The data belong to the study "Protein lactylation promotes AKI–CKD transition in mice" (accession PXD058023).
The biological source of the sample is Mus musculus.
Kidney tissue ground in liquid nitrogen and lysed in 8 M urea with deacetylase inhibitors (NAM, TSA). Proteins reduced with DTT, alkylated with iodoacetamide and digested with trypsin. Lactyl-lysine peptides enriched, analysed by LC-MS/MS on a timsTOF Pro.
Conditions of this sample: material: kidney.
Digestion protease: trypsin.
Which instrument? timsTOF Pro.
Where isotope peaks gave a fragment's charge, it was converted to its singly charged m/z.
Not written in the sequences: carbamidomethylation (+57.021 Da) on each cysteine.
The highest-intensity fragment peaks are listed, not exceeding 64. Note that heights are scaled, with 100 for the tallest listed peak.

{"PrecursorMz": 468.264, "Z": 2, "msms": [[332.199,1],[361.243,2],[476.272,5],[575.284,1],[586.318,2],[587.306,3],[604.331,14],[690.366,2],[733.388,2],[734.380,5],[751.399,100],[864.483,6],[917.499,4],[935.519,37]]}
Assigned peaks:
751.399 y5
935.519 parent
604.331 y4
864.483 y6
476.272 y3
734.380 y5-NH3
587.306 y4-NH3
361.243 y2
733.388 y5-H2O
586.318 y4-H2O
332.199 b3
575.284 b5
Likeliest peptide: AIFQDK[hydroxyisobutyryl]K (confidence 90%)
Calculated monoisotopic mass: 934.5124 Da | Measured neutral mass: 934.513 Da | Stretches of unproven order: K6-K7